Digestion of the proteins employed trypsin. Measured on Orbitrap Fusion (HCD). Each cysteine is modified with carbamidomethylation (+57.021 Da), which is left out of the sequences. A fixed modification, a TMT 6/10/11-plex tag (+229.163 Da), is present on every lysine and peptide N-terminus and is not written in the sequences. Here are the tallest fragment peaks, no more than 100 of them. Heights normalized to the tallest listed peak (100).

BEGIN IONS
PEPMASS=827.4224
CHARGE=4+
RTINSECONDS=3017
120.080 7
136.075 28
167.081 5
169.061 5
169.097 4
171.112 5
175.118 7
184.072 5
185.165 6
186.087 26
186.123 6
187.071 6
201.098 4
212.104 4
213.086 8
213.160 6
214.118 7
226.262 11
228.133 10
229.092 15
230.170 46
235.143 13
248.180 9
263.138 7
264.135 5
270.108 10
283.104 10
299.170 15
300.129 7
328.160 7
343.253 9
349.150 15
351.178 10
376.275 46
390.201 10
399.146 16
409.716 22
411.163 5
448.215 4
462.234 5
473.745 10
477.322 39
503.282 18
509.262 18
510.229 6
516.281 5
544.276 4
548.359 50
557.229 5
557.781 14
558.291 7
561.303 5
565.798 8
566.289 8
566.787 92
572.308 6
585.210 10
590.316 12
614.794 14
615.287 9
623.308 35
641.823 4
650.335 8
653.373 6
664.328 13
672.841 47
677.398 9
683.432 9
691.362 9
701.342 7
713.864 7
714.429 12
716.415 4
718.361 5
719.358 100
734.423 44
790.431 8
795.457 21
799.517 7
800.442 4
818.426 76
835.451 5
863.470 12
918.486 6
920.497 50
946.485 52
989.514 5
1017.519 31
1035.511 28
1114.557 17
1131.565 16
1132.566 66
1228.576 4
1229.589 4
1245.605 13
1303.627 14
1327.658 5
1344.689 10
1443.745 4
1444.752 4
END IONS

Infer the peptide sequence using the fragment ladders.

The precursor m/z of 827.4224 at charge 4+ translates to a neutral mass of 3305.660 Da.

y fragments, read from the C-terminus, starting with one water and one proton (19.018):
y1 376.275: +357.257 = K(+229.16)
y2 477.322: +101.047 = T
y3 548.359: +71.037 = A
y4 677.398: +129.039 = E
y5 734.423: +57.025 = G
y6 863.470: +129.047 = E
y8 1035.511: +172.041 = maybe D + G; order not shown
y9 1132.566: +97.055 = P
y11 1303.627: +171.061 = maybe G + N; order not shown
Step from the final y ion to the whole peptide (MH+): 2003.04 = an unread stretch

b ions in order from the N-terminus, measured from a proton (1.007):
b1 390.201: +389.194 = C(+57.02) with the terminal +229.16
b2 503.282: +113.081 = L/I
b3 590.316: +87.034 = S
b4 719.358: +129.042 = E
b5 818.426: +99.068 = V
b6 946.485: +128.059 = Q
b7 1017.519: +71.034 = A
b8 1131.565: +114.046 = N
b9 1245.605: +114.040 = N
b11 1443.745: +198.140 = a mass that would fit V + V

From b 1443.745, y 1303.627 and the neutral mass: 560.30 = an unread stretch

What the steps support is CLSEVQANN[198.140][560.30][171.061]P[172.041]EGEATK; they leave the rest open. L is written for L/I.

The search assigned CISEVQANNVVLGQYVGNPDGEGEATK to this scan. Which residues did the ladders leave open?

VV accounts for the 198.140 gap (calc. 198.137).
LGQYV accounts for the 560.30 gap (calc. 560.296).
GN accounts for the 171.061 gap (calc. 171.064).
DG accounts for the 172.041 gap (calc. 172.048).
Peptide mass: 3305.660 Da (calculated).

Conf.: 99%
Fragment matches: {"719.36": "b(4)", "566.79": "y(9)(2+)", "818.43": "b(5)", "1132.57": "y(9)", "946.49": "b(6)", "548.36": "y(3)", "376.28": "y(1)", "230.17": "tag ion", "734.42": "y(5)", "477.32": "y(2)", "1017.52": "b(7)", "1035.51": "y(8)", "136.08": "imm Y", "186.09": "internal AN", "503.28": "b(2)", "1131.57": "b(8)", "299.17": "internal VQA", "349.15": "internal GQY", "229.09": "internal NN", "1303.63": "y(11)", "557.78": "y(9)-H2O(2+)", "1245.61": "b(9)", "235.14": "internal YV-CO", "590.32": "b(3)", "863.47": "y(6)", "228.13": "internal VQ", "390.20": "b(1)", "585.21": "internal PDGEGE", "270.11": "internal PDG", "677.40": "y(4)", "691.36": "a(4)", "790.43": "a(5)", "213.09": "internal PD", "300.13": "internal ANN", "701.34": "b(4)-H2O", "328.16": "internal NNV", "214.12": "internal NV", "263.14": "internal YV", "213.16": "internal VL", "186.12": "internal NV-CO", "187.07": "internal GE", "185.17": "internal VL-CO", "918.49": "a(6)", "572.31": "b(3)-H2O", "169.06": "internal GE-H2O", "462.23": "internal LGQY", "1327.66": "b(10)-NH3", "171.11": "internal LG", "1229.59": "y(10)-NH3", "1444.75": "b(11) 13C", "212.10": "internal NP", "1443.75": "b(11)", "1228.58": "b(9)-NH3", "201.10": "internal NN-CO", "448.22": "internal GQYV", "716.42": "y(5)-H2O"}